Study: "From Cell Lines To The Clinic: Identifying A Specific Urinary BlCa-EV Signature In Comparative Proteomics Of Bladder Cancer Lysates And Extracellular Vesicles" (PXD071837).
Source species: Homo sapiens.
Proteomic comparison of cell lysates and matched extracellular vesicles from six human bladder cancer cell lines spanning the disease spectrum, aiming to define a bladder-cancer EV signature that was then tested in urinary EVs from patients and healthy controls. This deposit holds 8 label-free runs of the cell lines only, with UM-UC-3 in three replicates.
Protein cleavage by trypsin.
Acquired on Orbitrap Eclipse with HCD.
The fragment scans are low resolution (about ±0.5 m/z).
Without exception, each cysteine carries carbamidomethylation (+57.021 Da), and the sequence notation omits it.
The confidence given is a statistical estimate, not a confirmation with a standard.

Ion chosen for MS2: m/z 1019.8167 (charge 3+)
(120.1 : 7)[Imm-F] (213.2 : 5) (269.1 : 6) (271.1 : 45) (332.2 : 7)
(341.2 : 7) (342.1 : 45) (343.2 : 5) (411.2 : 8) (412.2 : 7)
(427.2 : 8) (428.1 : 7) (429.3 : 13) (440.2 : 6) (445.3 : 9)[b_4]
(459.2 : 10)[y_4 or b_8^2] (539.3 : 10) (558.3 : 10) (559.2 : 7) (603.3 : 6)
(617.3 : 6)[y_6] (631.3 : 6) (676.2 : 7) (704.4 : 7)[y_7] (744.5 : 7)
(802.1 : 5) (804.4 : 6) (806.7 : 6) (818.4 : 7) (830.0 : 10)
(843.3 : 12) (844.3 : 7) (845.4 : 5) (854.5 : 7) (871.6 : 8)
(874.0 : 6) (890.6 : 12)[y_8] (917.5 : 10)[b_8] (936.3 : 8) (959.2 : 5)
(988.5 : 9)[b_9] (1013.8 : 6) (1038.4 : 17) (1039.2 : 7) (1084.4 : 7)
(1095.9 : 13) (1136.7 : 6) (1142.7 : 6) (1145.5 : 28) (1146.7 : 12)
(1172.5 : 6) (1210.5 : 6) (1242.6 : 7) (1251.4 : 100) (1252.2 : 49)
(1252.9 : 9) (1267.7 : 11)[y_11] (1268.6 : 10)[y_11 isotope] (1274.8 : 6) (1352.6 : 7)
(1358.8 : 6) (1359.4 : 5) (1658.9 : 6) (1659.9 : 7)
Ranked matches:
* IPFSACLQAFSEPENVDDFWSSALQAK: 90%
Formula: C138H201N33O44S
Calculated mass: 3056.4226 Da
Mass error: +1.9 ppm
Intensity explained: 13%
Cleavages seen: 7 of 26
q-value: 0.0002
Protein: Ubiquitin carboxyl-terminal hydrolase 13 (USP13, Q92995)
Position in protein: 539-565
Protein's organism: Homo sapiens
Order not shown by the fragments: I1-S4, A5-Q8, F10-V16, D17-F19, S22-K27